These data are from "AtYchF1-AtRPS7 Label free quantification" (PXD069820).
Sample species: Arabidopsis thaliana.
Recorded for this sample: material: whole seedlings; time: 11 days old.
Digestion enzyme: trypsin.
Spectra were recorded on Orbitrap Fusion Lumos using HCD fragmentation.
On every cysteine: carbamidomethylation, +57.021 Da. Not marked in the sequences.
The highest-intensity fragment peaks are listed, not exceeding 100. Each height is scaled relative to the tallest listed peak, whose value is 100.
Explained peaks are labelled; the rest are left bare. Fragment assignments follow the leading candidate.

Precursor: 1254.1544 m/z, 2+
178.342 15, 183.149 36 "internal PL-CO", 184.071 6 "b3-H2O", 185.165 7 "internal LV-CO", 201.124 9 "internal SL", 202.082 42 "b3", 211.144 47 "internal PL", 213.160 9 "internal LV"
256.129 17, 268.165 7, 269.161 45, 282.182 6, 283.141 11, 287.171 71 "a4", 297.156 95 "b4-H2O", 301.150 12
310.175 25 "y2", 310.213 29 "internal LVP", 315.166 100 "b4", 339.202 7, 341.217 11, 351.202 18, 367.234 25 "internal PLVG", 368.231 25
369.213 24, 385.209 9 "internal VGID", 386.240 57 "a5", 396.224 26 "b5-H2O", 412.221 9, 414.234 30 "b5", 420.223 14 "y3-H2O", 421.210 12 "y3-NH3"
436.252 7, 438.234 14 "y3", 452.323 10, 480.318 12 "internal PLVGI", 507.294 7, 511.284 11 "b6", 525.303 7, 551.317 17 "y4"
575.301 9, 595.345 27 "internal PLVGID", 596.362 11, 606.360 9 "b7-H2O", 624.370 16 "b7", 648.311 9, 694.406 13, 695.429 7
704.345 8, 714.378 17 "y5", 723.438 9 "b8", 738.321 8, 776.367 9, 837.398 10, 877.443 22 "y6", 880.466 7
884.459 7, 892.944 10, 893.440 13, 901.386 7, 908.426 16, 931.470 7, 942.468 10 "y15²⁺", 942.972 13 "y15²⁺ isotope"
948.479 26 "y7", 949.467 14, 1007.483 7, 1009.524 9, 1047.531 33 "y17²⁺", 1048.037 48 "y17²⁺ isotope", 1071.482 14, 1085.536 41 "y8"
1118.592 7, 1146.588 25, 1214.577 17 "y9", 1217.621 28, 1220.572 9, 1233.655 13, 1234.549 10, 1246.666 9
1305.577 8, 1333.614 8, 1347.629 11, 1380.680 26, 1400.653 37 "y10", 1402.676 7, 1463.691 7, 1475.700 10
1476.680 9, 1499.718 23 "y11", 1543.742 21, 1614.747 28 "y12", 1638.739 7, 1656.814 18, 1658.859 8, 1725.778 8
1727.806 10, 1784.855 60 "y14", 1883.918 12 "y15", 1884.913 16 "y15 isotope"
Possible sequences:
1. GGSLVPLVGIDVWEHAYYLQYK	confident
Modified residues: none
Formula: C120H175N27O32
Monoisotopic mass: 2506.2896 Da
Explained intensity: 63%
Bond coverage: 17 of 21
Precursor neutral mass: 2506.294 Da
Residues whose order the peaks leave open: G1-S3, G9-I10, Y21-K22